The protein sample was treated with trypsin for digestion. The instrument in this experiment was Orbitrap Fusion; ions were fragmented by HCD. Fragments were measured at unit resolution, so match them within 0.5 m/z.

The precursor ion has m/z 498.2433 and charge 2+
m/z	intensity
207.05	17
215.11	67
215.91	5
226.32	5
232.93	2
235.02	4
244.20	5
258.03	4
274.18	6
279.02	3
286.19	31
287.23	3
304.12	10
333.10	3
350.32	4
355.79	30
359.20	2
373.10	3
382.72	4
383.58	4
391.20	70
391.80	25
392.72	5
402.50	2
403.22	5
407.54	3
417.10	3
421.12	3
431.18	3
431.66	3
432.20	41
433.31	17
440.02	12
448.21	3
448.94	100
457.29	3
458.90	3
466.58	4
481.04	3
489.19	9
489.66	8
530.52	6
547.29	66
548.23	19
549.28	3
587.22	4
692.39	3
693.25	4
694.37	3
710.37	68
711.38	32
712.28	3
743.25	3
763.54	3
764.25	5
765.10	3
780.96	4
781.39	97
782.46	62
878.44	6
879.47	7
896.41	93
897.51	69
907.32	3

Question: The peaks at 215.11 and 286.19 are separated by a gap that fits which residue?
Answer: The separation is 71.08, consistent with alanine (A) at residue mass 71.04.

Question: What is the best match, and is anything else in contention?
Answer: VDAYDKER
Conf.: 0.99

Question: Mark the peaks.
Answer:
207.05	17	?
215.11	67	b2
215.91	5	?
226.32	5	?
232.93	2	?
235.02	4	?
244.20	5	?
258.03	4	?
274.18	6	?
279.02	3	?
286.19	31	b3
287.23	3	?
304.12	10	y2
333.10	3	?
350.32	4	?
355.79	30	y5(2+)
359.20	2	?
373.10	3	?
382.72	4	?
383.58	4	?
391.20	70	y6(2+)
391.80	25	?
392.72	5	?
402.50	2	?
403.22	5	?
407.54	3	?
417.10	3	?
421.12	3	?
431.18	3	b4-18
431.66	3	?
432.20	41	y3
433.31	17	?
440.02	12	?
448.21	3	?
448.94	100	y7(2+)
457.29	3	?
458.90	3	?
466.58	4	?
481.04	3	?
489.19	9	precursor-18(2+)
489.66	8	?
530.52	6	?
547.29	66	y4
548.23	19	y4 13C
549.28	3	?
587.22	4	?
692.39	3	?
693.25	4	?
694.37	3	?
710.37	68	y5
711.38	32	y5 13C
712.28	3	?
743.25	3	?
763.54	3	?
764.25	5	?
765.10	3	?
780.96	4	?
781.39	97	y6
782.46	62	y6 13C
878.44	6	y7-18
879.47	7	y7-17
896.41	93	y7
897.51	69	?
907.32	3	?